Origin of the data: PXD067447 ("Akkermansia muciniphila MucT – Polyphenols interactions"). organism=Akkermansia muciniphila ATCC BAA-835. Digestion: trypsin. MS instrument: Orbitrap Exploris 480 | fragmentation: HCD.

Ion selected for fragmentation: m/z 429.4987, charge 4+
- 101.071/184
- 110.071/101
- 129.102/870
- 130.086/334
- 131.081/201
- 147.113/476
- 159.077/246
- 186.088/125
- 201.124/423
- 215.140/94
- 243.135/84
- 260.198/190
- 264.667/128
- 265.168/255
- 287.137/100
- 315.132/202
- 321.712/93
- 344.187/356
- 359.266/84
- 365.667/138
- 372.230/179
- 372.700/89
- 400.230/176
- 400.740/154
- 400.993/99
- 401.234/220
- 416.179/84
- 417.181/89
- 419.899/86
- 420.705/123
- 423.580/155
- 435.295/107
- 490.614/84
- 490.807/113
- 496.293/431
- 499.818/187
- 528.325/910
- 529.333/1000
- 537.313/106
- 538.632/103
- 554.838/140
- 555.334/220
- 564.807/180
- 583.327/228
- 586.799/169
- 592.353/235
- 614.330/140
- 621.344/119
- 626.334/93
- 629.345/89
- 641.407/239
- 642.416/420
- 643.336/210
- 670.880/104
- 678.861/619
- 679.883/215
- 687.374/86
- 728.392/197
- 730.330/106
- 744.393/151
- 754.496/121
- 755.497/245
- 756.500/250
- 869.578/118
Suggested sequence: DIKKEEDRASLAVIK
Probability correct: 99%
Other possibilities: none close
Modifications: none | Elemental formula: C74H131N21O25 | Calculated monoisotopic mass: 1713.9625 Da | Intensity explained: 34% | Cleavages seen: 8 of 14 | Protein match: General substrate transporter (Amuc_0419, B2UNE5) | Location: 478-492 | Organism: Akkermansia muciniphila | Observed mass: 1713.966 Da | Residues whose order the peaks leave open: K4-S10
Marked peaks:
- 101.071/184 none
- 110.071/101 none
- 129.102/870 y(1)-H2O
- 130.086/334 y(1)-NH3
- 131.081/201 none
- 147.113/476 y(1)
- 159.077/246 none
- 186.088/125 none
- 201.124/423 a(2)
- 215.140/94 none
- 243.135/84 none
- 260.198/190 y(2)
- 264.667/128 none
- 265.168/255 none
- 287.137/100 none
- 315.132/202 none
- 321.712/93 none
- 344.187/356 none
- 359.266/84 y(3)
- 365.667/138 none
- 372.230/179 none
- 372.700/89 none
- 400.230/176 none
- 400.740/154 y(14)(4+)
- 400.993/99 y(14)(4+) M+1
- 401.234/220 none
- 416.179/84 none
- 417.181/89 none
- 419.899/86 none
- 420.705/123 b(7)-H2O(2+)
- 423.580/155 none
- 435.295/107 none
- 490.614/84 none
- 490.807/113 none
- 496.293/431 y(13)(3+)
- 499.818/187 none
- 528.325/910 none
- 529.333/1000 none
- 537.313/106 none
- 538.632/103 none
- 554.838/140 none
- 555.334/220 none
- 564.807/180 none
- 583.327/228 none
- 586.799/169 b(10)(2+)
- 592.353/235 none
- 614.330/140 none
- 621.344/119 none
- 626.334/93 none
- 629.345/89 none
- 641.407/239 none
- 642.416/420 none
- 643.336/210 b(11)(2+)
- 670.880/104 y(12)-H2O(2+)
- 678.861/619 b(12)(2+)
- 679.883/215 y(12)(2+)
- 687.374/86 none
- 728.392/197 b(13)(2+)
- 730.330/106 none
- 744.393/151 none
- 754.496/121 none
- 755.497/245 none
- 756.500/250 none
- 869.578/118 none
Likely co-fragmented peptide: TGQEIILPQRK/3 at m/z 428.25, with b(2) 159.077, b(3) 287.137, b(4) 416.179, y(4) 528.325, y(5) 641.407, y(6) 754.496